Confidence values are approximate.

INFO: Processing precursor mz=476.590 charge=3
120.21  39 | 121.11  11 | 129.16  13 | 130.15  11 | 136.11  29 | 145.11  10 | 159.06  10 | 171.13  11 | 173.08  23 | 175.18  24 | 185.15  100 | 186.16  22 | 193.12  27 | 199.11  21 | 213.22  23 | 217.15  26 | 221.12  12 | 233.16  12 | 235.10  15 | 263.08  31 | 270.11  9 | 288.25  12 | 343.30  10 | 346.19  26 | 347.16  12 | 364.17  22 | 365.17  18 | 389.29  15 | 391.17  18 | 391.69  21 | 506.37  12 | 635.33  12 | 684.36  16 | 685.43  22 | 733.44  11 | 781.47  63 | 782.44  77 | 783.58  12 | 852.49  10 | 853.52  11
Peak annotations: 185.15 -> a2, 781.47 -> y7, 120.21 -> imm(F), 175.18 -> y1, 213.22 -> b2, 391.17 -> y7++, 684.36 -> y6, 389.29 -> y3, 288.25 -> y2, 852.49 -> y8
Peptide call: VIFDTAPTGHTLR
Probability correct: 99%
Lower-ranked matches: none found
Calculated mass: 1426.7569 Da; Intensity explained: 36%; Backbone bonds with an ion: 7 of 12; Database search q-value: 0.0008; Source protein: ArsA/GET3 Anion-transporting ATPase-like domain-containing protein (AB1Y20_023638, A0AB34JGU9); Location: 216-228; Species: Prymnesium parvum; Precursor neutral mass: 1426.748 Da

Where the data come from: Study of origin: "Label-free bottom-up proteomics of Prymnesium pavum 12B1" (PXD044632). The sample was obtained from Prymnesium parvum. Sample details: strain: 12B1; material: lyophilized cell pellet; extract: tryptic peptides (urea/SDS lysate). Proteolysis was carried out with trypsin. The instrument in this experiment was Orbitrap Fusion; ions were fragmented by HCD. The fragment scans are low resolution (about ±0.5 m/z).